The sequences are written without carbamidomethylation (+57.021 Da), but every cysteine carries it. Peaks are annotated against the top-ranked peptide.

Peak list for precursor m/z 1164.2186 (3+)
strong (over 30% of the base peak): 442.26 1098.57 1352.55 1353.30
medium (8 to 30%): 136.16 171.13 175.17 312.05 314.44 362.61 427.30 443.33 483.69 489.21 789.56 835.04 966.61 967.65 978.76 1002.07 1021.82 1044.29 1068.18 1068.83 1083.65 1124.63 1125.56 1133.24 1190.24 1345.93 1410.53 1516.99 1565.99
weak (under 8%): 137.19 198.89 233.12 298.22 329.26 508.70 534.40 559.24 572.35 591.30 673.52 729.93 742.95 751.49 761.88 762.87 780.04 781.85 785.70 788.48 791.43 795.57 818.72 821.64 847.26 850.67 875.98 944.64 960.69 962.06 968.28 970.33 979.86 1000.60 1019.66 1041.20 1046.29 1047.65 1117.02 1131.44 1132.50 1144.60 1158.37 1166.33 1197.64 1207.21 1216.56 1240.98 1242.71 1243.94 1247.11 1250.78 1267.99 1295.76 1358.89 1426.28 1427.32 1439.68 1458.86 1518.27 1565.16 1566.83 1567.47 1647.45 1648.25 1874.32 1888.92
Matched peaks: 175.17 = y1, 442.26 = y4, 966.61 = y10, 483.69 = y10++, 1242.71 = y12, 1190.24 = y23++, 1352.55 = y26++, 978.76 = y28+++, 1516.99 = y29++, 1044.29 = y30+++, 1098.57 = y31+++, 673.52 = b6, 788.48 = b7, 171.13 = a2, 136.16 = Imm-Y, 443.33 = y4 iso1, 967.65 = y10 iso1
Proposed peptides:
1. TPYPVDDPNIDEPRGPGSEPDYLPGGPTDPGIR (good)
Mods: none
Chemical formula: C153H228N40O54
Theoretical neutral mass: 3489.6325 Da
Precursor error: +0.4 ppm
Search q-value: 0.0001
Protein match: Uncharacterized protein (KEC54_04410, A0A1P8QK80)
Order taken from the database: T1-P2, P8-I10, D11-D21, Y22-L23, P24-D29, P30-I32

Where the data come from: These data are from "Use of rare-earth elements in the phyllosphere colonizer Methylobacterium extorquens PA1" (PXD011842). Origin (species): Methylorubrum extorquens PA1. The sample: strain: PA1; material: bacterial cells; setting: in planta (Arabidopsis thaliana phyllosphere). Digest: trypsin. The instrument was Orbitrap Fusion, and the fragmentation method was HCD. MS2 resolution: low (0.5 m/z tolerance).